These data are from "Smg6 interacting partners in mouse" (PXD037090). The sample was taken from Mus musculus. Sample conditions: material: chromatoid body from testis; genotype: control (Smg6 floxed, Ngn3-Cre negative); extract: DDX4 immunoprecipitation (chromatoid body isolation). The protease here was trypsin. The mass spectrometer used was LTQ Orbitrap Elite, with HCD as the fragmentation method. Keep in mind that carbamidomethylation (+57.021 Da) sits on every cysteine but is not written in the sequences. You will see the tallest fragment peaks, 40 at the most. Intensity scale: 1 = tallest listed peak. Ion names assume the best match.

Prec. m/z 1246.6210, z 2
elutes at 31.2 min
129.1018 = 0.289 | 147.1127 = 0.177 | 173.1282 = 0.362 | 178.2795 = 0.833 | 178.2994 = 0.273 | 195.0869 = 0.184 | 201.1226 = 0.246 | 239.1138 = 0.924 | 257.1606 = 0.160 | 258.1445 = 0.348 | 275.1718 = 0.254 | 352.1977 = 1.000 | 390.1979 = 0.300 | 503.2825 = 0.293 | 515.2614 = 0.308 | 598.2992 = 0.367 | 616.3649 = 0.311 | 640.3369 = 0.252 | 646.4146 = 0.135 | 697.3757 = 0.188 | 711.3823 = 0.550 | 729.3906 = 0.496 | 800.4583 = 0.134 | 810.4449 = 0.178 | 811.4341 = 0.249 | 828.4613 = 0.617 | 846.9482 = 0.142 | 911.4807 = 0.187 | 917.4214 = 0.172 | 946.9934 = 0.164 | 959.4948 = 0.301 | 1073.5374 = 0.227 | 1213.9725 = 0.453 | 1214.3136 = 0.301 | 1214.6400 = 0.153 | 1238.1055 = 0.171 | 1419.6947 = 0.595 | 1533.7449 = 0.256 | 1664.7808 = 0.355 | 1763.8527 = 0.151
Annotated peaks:
m/z 147.1127: y1
m/z 275.1718: y2
m/z 390.1979: y3
m/z 503.2825: y4
m/z 616.3649: y5
m/z 1419.6947: y12
m/z 1533.7449: y13
m/z 1664.7808: y14
m/z 1763.8527: y15
m/z 239.1138: b2
m/z 352.1977: b3
m/z 515.2614: b4
m/z 729.3906: b6
m/z 828.4613: b7
m/z 959.4948: b8
m/z 1073.5374: b9
m/z 129.1018: y1-H2O
m/z 257.1606: y2-H2O
m/z 258.1445: y2-NH3
m/z 598.2992: b5-H2O
m/z 711.3823: b6-H2O
m/z 810.4449: b7-H2O
m/z 1238.1055: precursor-NH3++
Interpretation: THLYTLVMNPDDTFEVLIDQK (prob. 99%)
Modifications: none
Chemical formula: C112H174N26O36S
Calculated mass: 2491.2305 Da
Precursor mass error: -1.2 ppm
Cleavages seen: 12 of 20
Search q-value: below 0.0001
Measured neutral mass: 2491.227 Da
Residues whose order the peaks leave open: T1-H2, T5-L6, P10-V16